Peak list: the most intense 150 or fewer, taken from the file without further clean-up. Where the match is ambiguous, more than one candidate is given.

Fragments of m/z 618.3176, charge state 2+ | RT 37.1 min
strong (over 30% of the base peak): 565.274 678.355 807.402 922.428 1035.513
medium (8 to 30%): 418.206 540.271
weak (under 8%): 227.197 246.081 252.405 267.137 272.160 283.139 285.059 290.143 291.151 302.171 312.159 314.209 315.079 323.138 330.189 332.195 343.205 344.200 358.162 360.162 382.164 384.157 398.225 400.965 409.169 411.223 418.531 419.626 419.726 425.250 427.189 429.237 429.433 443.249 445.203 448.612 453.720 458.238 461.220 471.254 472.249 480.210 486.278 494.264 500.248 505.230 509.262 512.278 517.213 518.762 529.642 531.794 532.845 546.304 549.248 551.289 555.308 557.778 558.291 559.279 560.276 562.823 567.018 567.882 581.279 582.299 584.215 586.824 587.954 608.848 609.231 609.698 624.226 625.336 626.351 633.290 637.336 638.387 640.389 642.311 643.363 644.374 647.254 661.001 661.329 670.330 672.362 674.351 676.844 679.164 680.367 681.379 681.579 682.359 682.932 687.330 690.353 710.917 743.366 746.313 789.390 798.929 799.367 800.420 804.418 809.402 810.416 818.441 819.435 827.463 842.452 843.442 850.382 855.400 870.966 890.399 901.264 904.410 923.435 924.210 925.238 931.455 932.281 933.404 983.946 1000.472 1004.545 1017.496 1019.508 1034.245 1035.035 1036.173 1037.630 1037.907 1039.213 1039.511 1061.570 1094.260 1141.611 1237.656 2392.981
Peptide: SIIDELFQDR, almost certain
Modified residues: none
Formula: C54H86N14O19
Mass error: +1.0 ppm
Share of listed intensity explained: 72%
Bond coverage: 7 of 9
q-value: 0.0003
Order not fixed by the main ion series: S1-I2, D9-R10
Assigned peaks: y2 290.143; b3 314.209; IDE internal 358.162; b4-H2O 411.223; y3 418.206; b4 429.237; DELF internal 505.230; b5-H2O 540.271; y4 565.274; y5-NH3 661.329; y5 678.355; y6-H2O 789.390; b7-H2O 800.420; y6 807.402; y7-H2O 904.410; y7 922.428; y7+i 923.435; y8-H2O 1017.496; y8 1035.513

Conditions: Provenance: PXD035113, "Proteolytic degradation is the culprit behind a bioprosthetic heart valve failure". Species sampled: Homo sapiens. The digestion used trypsin. Instrument for these spectra: maXis.